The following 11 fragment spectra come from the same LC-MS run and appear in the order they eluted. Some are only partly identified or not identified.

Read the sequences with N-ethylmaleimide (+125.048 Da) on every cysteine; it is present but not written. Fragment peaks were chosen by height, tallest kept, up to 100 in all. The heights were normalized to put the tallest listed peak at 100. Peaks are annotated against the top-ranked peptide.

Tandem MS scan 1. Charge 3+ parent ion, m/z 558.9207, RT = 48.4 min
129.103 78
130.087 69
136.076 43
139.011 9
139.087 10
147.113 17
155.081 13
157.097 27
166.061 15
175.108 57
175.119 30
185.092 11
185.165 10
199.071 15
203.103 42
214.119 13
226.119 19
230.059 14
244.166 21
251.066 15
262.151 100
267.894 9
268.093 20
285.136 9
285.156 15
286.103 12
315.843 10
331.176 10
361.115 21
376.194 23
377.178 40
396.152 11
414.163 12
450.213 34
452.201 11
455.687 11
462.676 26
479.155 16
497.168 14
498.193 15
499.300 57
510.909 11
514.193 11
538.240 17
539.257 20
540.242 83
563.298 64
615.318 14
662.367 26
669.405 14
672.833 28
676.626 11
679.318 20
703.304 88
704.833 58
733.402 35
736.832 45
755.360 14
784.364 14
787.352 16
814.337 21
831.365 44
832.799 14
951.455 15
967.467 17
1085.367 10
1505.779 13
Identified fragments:
y1+ +R	175.12
y3+ +QM[Oxidation]	450.21
y4+ +L	563.30
y5+ +V	662.37
y6+ +A	733.40
y11++	679.32
y12++ +D	736.83
y13++ +T	787.35
b2+ +TT	203.10
y4-CH4SO+	499.30
y6-CH4SO+	669.41
y12-CH4SO++	704.83
y13-CH4SO++	755.36
b2-H2O+	185.09
b8-H2O++	462.68
b9-H2O++	498.19
a2+	175.11
First choice: TTDDKMSM[Dioxidation]AVLQM[Oxidation]R
Reliability: 65%
Next best: TTDDKM[Dioxidation]SMAVLQM[Oxidation]R [20%]
The peaks do not settle the modification site.

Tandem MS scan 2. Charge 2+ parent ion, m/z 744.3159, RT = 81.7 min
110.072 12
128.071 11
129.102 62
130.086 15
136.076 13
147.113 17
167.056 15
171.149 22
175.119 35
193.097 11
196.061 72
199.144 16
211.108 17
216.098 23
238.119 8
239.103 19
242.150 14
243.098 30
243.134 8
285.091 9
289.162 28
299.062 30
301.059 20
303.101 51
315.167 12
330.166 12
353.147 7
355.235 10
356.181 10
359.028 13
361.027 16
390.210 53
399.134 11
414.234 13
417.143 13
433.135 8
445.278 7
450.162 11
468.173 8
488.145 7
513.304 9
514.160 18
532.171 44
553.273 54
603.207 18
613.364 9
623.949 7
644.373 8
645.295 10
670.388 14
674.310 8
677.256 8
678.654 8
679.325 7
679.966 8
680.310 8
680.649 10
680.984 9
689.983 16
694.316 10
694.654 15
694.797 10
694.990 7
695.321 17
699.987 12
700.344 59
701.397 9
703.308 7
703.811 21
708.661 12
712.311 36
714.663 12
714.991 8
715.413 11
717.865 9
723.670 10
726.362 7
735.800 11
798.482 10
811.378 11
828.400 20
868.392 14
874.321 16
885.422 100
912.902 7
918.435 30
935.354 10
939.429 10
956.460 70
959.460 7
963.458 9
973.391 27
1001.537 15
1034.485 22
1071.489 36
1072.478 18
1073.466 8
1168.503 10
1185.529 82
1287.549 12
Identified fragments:
y1+ +R	175.12
y2+ +N	289.16
y3+ +T	390.21
y4+ +Y	553.27
y5+ +F	700.34
y6+ +Q	828.40
y7+ +G	885.42
y8+ +A	956.46
y9+ +D	1071.49
y10+ +N	1185.53
b2+ +[Acetyl]-EM	303.10
b3+ +N	417.14
b4+ +D	532.17
b5+ +A	603.21
b8+ +GQF	935.35
y6-NH3+	811.38
y7-NH3+	868.39
y8-NH3+	939.43
y10-NH3+	1168.50
b2-H2O+	285.09
b3-H2O+	399.13
b4-H2O+	514.16
prec-NH3++	735.80
internal TN	216.10
immonium Y	136.08
First choice: [Acetyl]-EMNDAGQFYTNR
Reliability: 85%
Calculated mass: 1486.6147 Da

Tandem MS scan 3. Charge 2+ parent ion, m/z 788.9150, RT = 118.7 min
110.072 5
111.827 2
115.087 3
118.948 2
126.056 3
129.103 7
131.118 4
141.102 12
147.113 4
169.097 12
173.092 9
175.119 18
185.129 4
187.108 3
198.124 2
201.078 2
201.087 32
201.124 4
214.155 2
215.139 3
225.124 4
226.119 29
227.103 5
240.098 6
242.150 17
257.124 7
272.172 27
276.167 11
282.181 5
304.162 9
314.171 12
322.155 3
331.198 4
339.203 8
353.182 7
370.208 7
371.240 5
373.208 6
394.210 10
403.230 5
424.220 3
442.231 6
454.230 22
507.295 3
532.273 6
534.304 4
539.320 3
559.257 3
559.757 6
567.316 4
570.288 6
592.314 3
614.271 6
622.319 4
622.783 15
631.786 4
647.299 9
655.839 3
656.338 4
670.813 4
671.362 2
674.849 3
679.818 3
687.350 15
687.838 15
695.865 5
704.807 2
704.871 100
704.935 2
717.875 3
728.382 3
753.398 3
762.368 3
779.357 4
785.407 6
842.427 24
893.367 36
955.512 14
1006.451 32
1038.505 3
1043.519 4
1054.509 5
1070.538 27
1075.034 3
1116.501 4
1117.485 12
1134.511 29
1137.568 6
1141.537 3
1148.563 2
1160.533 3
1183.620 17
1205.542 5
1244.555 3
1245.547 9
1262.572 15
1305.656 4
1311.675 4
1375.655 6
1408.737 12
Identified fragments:
y1+ +R	175.12
y2+ +P	272.17
y3+ +V	371.24
y4+ +Y	534.30
y5+ +H	671.36
y6+ +G	728.38
y7+ +G	785.41
y8+ +G	842.43
y9+ +L	955.51
y10+ +D	1070.54
y11+ +L	1183.62
y11++	592.31
y12+ +Q	1311.68
y12++	656.34
y13+ +P	1408.74
y13++	704.87
b2+ +[Delta:H(2)C(2)]-AA	169.10
b4+ +PQ	394.21
b5+ +L	507.30
b6+ +D	622.32
b11+	1043.52
b13+ +YV	1305.66
y13-H2O++	695.87
a2+	141.10
internal PQL	339.20
internal PQLD	454.23
internal PQLDL	567.32
immonium H	110.07
First choice: [Delta:H(2)C(2)]-AAPQLDLGGGHYVPR
Reliability: 65%

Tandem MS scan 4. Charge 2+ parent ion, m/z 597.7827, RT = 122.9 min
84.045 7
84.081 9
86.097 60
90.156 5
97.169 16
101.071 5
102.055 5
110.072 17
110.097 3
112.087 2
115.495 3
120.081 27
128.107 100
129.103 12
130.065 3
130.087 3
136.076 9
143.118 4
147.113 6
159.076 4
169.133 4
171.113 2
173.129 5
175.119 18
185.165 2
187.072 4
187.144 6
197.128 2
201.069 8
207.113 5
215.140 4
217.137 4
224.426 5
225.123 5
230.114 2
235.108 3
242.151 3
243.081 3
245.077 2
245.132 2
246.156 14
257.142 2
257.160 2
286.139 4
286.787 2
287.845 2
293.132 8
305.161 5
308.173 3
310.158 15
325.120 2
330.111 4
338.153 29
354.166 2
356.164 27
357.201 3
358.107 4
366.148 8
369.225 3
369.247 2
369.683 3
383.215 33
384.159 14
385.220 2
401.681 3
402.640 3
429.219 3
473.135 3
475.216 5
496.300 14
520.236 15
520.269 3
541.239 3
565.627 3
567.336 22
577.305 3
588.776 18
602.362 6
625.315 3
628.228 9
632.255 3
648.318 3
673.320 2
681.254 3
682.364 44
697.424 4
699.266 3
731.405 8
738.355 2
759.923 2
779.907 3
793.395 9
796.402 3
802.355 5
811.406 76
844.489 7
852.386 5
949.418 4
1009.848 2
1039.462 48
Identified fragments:
y1+ +R	175.12
y2+ +A	246.16
y3+ +H	383.22
y4+ +I	496.30
y5+ +A	567.34
y6+ +D	682.36
y7+ +E	811.41
y8+ +C	1039.46
y8++	520.24
b2+ +[Acetyl]-LC	384.16
b4+ +ED	628.23
b5+ +A	699.27
b7+ +IH	949.42
y7-H2O+	793.40
b2-H2O+	366.15
b5-H2O+	681.25
a1+	128.11
a2+	356.16
prec-H2O++	588.78
internal DA-CO	159.08
internal DA	187.07
internal ED	245.08
internal CE-CO	330.11
internal CE	358.11
internal CED	473.14
immonium E-H2O	84.05
immonium L/I	86.10
immonium E	102.06
immonium H	110.07
immonium R-NH3	112.09
First choice: [Acetyl]-LCEDAIHAR
Reliability: 85%
Calculated mass: 1193.5499 Da

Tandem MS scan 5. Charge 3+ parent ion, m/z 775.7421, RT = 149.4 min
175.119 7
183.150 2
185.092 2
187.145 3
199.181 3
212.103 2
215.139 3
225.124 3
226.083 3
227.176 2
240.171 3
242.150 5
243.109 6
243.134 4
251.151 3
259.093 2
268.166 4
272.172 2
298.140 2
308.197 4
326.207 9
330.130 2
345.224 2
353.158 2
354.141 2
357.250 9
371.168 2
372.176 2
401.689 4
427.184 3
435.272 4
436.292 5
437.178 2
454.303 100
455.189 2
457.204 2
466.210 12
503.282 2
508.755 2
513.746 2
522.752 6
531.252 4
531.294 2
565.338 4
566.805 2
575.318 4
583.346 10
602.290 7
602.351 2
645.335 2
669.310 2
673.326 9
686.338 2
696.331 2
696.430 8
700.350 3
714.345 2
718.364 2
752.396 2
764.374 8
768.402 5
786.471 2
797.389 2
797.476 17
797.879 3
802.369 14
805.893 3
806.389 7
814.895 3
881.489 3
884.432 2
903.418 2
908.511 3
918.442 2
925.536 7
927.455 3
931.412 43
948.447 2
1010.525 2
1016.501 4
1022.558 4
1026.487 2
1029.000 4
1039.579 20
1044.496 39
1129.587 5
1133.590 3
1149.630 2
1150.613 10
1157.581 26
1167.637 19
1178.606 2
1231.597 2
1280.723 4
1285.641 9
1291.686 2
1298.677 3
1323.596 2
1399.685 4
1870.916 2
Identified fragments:
y3+ +PLK	357.25
y4+ +P	454.30
y5+ +E	583.35
y6+ +L	696.43
y7+ +T	797.48
y8+ +Q	925.54
y9+ +N	1039.58
y10+ +Q	1167.64
y11+ +I	1280.72
b5+	531.25
b6+ +A	602.29
b7+ +A	673.33
b8+ +E	802.37
b8++	401.69
b9+ +E	931.41
b9++	466.21
b10+ +L	1044.50
b10++	522.75
b11+ +I	1157.58
b12+ +Q	1285.64
b13+ +N	1399.69
b13++	700.35
b14++ +Q	764.37
b15++ +T	814.90
b17+ +LE	1870.92
y4-H2O+	436.29
y5-H2O+	565.34
y8-NH3+	908.51
y9-NH3+	1022.56
y10-H2O+	1149.63
y10-NH3+	1150.61
y10-H2O++	575.32
b9-H2O++	457.20
b10-H2O+	1026.49
b10-H2O++	513.75
b15-H2O++	805.89
b15-NH3++	806.39
b17-NH3++	927.46
a7+	645.34
a9+	903.42
a10+	1016.50
a11+	1129.59
internal TL-CO	187.15
internal LI-CO	199.18
internal TL	215.14
internal EL-H2O	225.12
internal LI	227.18
internal IQ	242.15
internal QN	243.11
internal EL	243.13
internal EE	259.09
internal PPL	308.20
internal AEE	330.13
internal QNQ	371.17
internal EEL	372.18
First choice: SRESAAAEELIQNQTLEPPLK at M+1
Reliability: 99%
Calculated mass: 2323.2020 Da

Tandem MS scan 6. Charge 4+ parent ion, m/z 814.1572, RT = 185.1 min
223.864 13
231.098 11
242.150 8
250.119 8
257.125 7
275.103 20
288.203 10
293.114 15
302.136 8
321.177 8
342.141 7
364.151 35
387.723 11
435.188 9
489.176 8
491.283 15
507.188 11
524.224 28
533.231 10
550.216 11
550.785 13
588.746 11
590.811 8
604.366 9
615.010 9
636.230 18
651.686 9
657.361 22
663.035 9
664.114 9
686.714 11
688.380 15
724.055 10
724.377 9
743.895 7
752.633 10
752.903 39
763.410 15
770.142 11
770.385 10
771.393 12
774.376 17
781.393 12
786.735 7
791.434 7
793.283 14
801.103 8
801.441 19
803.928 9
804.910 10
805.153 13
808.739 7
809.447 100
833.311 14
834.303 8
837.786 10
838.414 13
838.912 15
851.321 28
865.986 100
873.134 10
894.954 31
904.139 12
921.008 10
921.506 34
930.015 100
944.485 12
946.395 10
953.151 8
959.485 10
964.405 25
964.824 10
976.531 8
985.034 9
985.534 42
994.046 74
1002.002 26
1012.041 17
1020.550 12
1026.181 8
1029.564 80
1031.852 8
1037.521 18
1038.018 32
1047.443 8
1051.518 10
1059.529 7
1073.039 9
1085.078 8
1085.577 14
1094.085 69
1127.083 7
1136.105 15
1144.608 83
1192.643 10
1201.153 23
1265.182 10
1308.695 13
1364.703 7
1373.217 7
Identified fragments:
y3+ +SSK	321.18
y5+ +GL	491.28
y6+ +L	604.37
y12++	688.38
y13++ +E	752.90
y14++ +L	809.45
y15++ +L	865.99
y16++ +Q	930.02
y17++ +Q	994.05
y17+++	663.04
y18++ +A	1029.56
y18+++	686.71
y19++ +E	1094.09
y20++ +T	1144.61
y20+++	763.41
y21++ +L	1201.15
y21+++	801.10
y22++ +Q	1265.18
y23++ +S	1308.70
y24++ +E	1373.22
y25+++ +M[Oxidation]	964.82
y27+++ +SN	1031.85
b5+	507.19
b6+ +E	636.23
b8+ +SQ	851.32
b9+ +L	964.41
y13-H2O++	743.90
y16-H2O++	921.01
y16-NH3++	921.51
y17-H2O++	985.03
y17-NH3++	985.53
y18-H2O++	1020.55
y19-H2O++	1085.08
y19-NH3++	1085.58
y20-NH3++	1136.11
y21-NH3++	1192.64
y24-NH3++	1364.70
b4-H2O+	342.14
b5-H2O+	489.18
b8-H2O+	833.31
b9-H2O+	946.40
b10-H2O+	1047.44
internal TE	231.10
internal QL	242.15
internal QQ	257.13
internal TEA	302.14
y21+++ M+1	801.44
First choice: SASNM[Oxidation]ESQLTEAQQLLEEETRQKLGLSSK at M+2
Reliability: 99%
Calculated mass: 3250.5987 Da

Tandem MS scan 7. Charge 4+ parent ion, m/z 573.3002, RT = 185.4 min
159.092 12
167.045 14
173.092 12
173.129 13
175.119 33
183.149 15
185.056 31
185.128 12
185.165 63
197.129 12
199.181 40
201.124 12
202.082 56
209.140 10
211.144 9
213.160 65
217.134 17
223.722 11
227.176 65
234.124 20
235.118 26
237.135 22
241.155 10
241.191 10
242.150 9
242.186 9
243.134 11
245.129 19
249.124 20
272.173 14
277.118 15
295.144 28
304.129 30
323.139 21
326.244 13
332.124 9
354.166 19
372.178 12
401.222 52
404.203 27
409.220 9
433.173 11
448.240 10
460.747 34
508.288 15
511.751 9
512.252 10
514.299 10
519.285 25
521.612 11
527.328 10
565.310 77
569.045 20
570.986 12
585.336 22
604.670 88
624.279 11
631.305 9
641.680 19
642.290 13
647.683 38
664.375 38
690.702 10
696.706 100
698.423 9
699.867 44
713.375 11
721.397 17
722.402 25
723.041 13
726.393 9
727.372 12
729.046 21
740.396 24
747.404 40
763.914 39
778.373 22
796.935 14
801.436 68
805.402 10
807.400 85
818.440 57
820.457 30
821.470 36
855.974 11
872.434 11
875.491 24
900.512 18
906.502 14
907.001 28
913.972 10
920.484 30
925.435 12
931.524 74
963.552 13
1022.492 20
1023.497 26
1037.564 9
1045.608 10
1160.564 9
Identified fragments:
y1+ +R	175.12
y3+ +YA	409.22
y4+ +V	508.29
y5+ +G	565.31
y6+ +V	664.38
y7+ +H	801.44
y7++	401.22
y8+ +V	900.51
y9+ +H	1037.56
y9++	519.29
y12++ +DFV	699.87
y13++ +K	763.91
y14++ +L	820.46
y15++ +A	855.97
y15+++	570.99
y16++ +T	906.50
y16+++	604.67
y17+++ +E	647.68
y18+++ +F	696.71
b2+ +SN	202.08
b2-NH3+	185.06
b3-NH3+	332.12
y16++ M+1	907.00
First choice: SNFETALKDFVHVHVGVYAR at M+1
Reliability: 99%
Calculated mass: 2288.1702 Da

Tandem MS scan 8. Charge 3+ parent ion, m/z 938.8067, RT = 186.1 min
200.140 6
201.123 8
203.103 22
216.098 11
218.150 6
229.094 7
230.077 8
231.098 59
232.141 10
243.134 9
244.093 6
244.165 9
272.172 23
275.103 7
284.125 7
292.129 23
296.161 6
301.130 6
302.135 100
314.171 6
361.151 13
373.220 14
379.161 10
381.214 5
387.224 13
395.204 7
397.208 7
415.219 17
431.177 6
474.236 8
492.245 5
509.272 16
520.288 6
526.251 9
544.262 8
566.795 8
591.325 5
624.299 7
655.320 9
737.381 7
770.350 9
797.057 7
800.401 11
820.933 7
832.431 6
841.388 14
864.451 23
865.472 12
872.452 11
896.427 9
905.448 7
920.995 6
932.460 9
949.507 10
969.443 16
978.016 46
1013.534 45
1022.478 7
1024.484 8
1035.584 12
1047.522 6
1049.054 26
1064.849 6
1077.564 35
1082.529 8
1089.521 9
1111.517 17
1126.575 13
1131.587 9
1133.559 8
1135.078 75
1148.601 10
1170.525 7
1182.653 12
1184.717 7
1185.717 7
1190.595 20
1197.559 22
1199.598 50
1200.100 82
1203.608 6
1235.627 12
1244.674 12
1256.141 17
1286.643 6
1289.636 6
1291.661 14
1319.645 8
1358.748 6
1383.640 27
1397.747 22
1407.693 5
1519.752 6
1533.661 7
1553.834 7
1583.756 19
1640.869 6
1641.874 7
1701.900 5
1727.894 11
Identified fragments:
y2+ +AK	218.15
y3+ +Y	381.21
y4+ +Q	509.27
y5+ +D	624.30
y6+ +L	737.38
y7+ +K	865.47
y9+ +GL	1035.58
y10+ +F	1182.65
y12+ +SQ	1397.75
y14+ +GV	1553.83
y15+ +S	1640.87
y15++	820.93
y16+ +S	1727.89
y16++	864.45
y17++ +L	921.00
y18++ +G	949.51
y19++ +G	978.02
y20++ +A	1013.53
y21++ +A	1049.05
y22++ +G	1077.56
y23++ +N[Deamidated]	1135.08
y24++ +E	1199.60
y25++ +L	1256.14
y26++ +A	1291.66
b2+ +TE	231.10
b3+ +A	302.14
b4+ +L	415.22
b5+ +E	544.26
y2-H2O+	200.14
y2-NH3+	201.12
y4-NH3+	492.25
y24-H2O++	1190.60
b3-H2O+	284.13
b4-H2O+	397.21
b5-H2O+	526.25
a2+	203.10
a4+	387.22
prec-NH3+++	932.46
internal SQ	216.10
internal LE	243.13
internal DQ	244.09
internal QY	292.13
internal EAL-H2O	296.16
internal EAL	314.17
y24++ M+1	1200.10
y15+ M+1	1641.87
First choice: TEALEN[Deamidated]GAAGGLSSGVSQFGLKLDQYAK at M+2
Reliability: 90%
Calculated mass: 2811.3927 Da

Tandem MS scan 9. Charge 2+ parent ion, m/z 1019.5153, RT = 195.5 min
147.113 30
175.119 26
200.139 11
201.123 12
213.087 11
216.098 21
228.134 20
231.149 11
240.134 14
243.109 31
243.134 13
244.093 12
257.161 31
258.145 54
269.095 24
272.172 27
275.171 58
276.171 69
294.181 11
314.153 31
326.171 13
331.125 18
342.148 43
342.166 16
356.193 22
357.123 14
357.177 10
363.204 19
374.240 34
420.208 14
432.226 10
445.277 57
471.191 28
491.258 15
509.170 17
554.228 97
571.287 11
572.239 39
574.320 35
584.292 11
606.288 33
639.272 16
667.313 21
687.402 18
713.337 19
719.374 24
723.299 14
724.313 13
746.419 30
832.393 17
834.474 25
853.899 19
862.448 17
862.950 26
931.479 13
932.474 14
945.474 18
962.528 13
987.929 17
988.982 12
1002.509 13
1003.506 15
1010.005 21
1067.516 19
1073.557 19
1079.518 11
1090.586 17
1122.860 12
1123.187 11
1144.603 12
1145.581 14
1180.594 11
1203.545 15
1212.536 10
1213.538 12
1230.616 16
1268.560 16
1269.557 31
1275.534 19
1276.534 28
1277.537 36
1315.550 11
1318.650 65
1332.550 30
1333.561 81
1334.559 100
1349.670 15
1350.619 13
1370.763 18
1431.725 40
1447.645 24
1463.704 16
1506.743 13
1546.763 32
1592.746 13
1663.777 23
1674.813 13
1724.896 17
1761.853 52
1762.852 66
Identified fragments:
y1+ +K	147.11
y2+ +Q	275.17
y3+ +V	374.24
y4+ +A	445.28
y5+ +E	574.32
y6+ +L	687.40
y7+ +F	834.47
y8+ +Q	962.53
y9+ +Q	1090.59
y10+ +C	1318.65
y11+ +I	1431.73
y12+ +D	1546.76
y13+ +Q	1674.81
y14+ +S	1761.85
y15++ +K	945.47
b2+ +FK	276.17
b3+ +S	363.20
b4+ +Q	491.26
b5+ +D	606.29
b6+ +I	719.37
b9+ +CQQ	1203.55
b10+ +F	1350.62
b11+ +L	1463.70
b12+ +E	1592.75
b13+ +A	1663.78
b13++	832.39
b14+ +V	1762.85
y2-H2O+	257.16
y2-NH3+	258.15
y9-NH3+	1073.56
prec-H2O++	1010.01
internal SQD	331.13
internal QDI	357.18
First choice: FKSQDICQQFLEAVQK at M+1
Reliability: 99%
Calculated mass: 2036.0037 Da

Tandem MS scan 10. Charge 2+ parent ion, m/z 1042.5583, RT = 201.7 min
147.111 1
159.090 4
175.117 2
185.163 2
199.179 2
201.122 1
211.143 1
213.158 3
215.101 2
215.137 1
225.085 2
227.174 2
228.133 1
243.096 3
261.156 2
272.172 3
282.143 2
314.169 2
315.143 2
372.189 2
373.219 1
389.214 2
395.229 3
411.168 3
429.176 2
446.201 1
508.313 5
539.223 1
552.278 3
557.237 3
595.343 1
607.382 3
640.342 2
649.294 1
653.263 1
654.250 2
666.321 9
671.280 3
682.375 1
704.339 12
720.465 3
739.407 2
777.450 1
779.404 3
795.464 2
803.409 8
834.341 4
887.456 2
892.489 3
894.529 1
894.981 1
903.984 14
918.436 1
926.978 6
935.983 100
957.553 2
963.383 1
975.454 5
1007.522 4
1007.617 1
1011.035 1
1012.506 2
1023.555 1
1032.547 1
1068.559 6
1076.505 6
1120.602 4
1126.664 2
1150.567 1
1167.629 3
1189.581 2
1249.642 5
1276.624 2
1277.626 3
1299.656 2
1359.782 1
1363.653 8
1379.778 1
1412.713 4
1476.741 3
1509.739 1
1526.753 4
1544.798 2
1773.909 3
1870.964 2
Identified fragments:
y1+ +R	175.12
y2+ +P	272.17
y3+ +T	373.22
y6+ +PSM[Oxidation]	704.34
y7+ +V	803.41
y8+ +D	918.44
y9+ +G	975.45
y10+ +T	1076.51
y11+ +L	1189.58
y12+ +S	1276.62
y13+ +S	1363.65
y14+ +L	1476.74
y17+ +PSL	1773.91
y17++	887.46
y18+ +P	1870.96
y18++	935.98
b2+ +VL	213.16
b6+	607.38
b7+ +L	720.47
b9+ +SS	894.53
b10+ +L	1007.62
b14+	1379.78
y6-CH4SO+	640.34
y7-CH4SO+	739.41
y10-CH4SO+	1012.51
y13-CH4SO+	1299.66
y18-CH4SO++	903.98
y18-H2O++	926.98
a2+	185.16
internal LL-CO	199.18
internal SL	201.12
internal LP	211.14
internal DV	215.10
internal LT	215.14
internal LL	227.17
internal PPS	282.14
internal LPPS	395.23
internal PPSLL	508.31
internal PPSLLS	595.34
y12+ M+1	1277.63
First choice: VLPPSLLSSLTGDVPSM[Oxidation]TPR at M+1
Reliability: 98%
Calculated mass: 2082.1031 Da

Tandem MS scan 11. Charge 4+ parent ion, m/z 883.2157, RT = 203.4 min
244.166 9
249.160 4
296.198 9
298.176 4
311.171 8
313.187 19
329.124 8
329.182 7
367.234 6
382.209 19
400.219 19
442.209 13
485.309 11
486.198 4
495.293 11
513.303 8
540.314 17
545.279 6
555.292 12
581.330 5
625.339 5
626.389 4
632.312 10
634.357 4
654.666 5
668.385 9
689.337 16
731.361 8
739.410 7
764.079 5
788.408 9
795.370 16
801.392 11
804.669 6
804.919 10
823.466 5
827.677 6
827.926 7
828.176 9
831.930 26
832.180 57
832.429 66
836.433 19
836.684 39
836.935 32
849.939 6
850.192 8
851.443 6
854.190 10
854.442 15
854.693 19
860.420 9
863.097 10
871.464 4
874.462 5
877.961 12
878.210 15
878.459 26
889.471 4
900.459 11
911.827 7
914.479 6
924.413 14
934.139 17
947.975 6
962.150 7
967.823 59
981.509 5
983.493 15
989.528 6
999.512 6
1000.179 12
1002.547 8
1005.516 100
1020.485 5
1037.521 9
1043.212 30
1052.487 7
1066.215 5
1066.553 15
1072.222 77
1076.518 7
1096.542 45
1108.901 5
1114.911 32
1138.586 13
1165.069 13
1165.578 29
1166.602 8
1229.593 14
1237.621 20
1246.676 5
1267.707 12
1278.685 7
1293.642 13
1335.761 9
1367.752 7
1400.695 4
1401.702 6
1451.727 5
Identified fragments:
y4+	545.28
y5+ +S	632.31
y6+ +Y	795.37
y7+ +E	924.41
y10+ +SIL	1237.62
y12+ +VD	1451.73
y15++ +WTR	947.98
y16++ +A	983.49
y18++ +PE	1096.54
y18+++	731.36
y19++ +H	1165.07
y20++ +E	1229.59
y21++ +K	1293.64
y22+++ +L	900.46
y23++ +T	1400.70
y23+++	934.14
y24+++ +T	967.82
y25+++ +L	1005.52
y26+++ +I	1043.21
y27+++ +S	1072.22
y28+++ +Q	1114.91
y28++++	836.43
y29+++ +A	1138.59
y29++++	854.19
b3+ +LAQ	313.19
b4+ +S	400.22
b5+ +I	513.30
b6+ +L	626.39
b12+	1335.76
b12++	668.39
b20+++	764.08
b4-H2O+	382.21
b5-H2O+	495.29
a5+	485.31
prec-H2O++++	877.96
prec-NH3++++	878.21
internal QSI-H2O	311.17
internal QSI	329.18
y28++++ M+1	836.68
y28++++ M+2	836.94
y29++++ M+1	854.44
y29++++ M+2	854.69
prec-NH3++++ M+1	878.46
y19++ M+1	1165.58
First choice: LAQSILTTLKEHPEAWTRVDSILEYSQNQR at M+3
Reliability: 99%
Calculated mass: 3525.8216 Da

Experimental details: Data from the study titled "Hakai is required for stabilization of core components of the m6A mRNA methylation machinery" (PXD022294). The sample originates from Drosophila melanogaster. Sample details: strain: S2R+; material: cells; genotype: control knockdown (lacZ dsRNA). The proteins had been digested by trypsin. Run on Q Exactive Plus, fragmented with HCD.